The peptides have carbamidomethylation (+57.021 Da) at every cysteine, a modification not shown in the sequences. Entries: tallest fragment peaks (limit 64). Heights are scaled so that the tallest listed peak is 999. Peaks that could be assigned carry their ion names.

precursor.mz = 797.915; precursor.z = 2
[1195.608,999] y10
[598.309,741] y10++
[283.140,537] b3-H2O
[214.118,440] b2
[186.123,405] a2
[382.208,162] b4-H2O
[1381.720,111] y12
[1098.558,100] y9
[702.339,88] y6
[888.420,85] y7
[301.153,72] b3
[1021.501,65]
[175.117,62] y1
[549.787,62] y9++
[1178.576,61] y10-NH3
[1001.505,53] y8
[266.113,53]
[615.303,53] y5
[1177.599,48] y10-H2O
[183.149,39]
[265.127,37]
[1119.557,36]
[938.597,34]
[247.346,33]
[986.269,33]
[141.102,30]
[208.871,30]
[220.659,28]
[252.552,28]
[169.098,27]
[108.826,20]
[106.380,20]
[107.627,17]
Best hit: NVSVPPLWSPEVDR 0.99
Mods: none; Formula: C72H111N19O22; Observed mass: 1593.815 Da

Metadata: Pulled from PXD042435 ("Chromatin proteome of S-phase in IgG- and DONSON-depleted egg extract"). The sample was obtained from Xenopus laevis. Cleavage enzyme: trypsin. Spectrometer: Orbitrap Fusion Lumos.